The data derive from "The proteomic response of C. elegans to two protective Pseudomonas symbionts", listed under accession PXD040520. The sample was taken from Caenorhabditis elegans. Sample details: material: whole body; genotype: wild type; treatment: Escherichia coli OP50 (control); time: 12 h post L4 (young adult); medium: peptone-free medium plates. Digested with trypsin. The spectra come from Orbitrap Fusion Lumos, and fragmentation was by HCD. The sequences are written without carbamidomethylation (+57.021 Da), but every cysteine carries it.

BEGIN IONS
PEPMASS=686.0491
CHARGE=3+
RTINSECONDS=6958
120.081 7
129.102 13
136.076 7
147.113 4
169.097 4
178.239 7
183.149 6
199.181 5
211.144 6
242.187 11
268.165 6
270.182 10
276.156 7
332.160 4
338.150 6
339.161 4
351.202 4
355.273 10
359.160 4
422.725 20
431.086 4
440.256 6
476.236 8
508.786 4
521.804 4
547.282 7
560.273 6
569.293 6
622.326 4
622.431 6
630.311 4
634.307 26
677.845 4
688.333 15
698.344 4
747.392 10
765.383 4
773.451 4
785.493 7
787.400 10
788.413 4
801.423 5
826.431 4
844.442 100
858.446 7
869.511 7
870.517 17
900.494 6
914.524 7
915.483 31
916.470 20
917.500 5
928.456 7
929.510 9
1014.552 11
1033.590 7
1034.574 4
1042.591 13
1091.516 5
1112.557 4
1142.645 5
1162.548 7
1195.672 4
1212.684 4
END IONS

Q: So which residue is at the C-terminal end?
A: Lysine [K].

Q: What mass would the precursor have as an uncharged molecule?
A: Multiplying (m/z − 1.00728) by 3 gives a neutral mass of 2055.125 Da.

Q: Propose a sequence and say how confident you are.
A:
1. IKIPGLYEQVAPLSAAEEK (99%)

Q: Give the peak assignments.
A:
* 129.102 = y1-H2O
* 136.076 = immonium Y
* 147.113 = y1
* 169.097 = int. AP
* 183.149 = int. IP-CO
* 211.144 = int. IP
* 242.187 = b2
* 268.165 = int. IPG
* 276.156 = y2
* 355.273 = b3
* 359.160 = int. SAAE
* 422.725 = y8++
* 476.236 = y4
* 521.804 = b9++
* 547.282 = y5
* 560.273 = int. PGLYE
* 569.293 = int. PLSAAE
* 622.431 = b6
* 634.307 = y6
* 688.333 = int. PGLYEQ
* 747.392 = y7
* 785.493 = b7
* 826.431 = y8-H2O
* 844.442 = y8
* 914.524 = b8
* 915.483 = y9
* 1014.552 = y10
* 1042.591 = b9
* 1195.672 = b11-NH3
* 1212.684 = b11

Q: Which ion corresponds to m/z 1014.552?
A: That peak, m/z 1014.552, is y10: the last 10 residues (VAPLSAAEEK), charge 1+.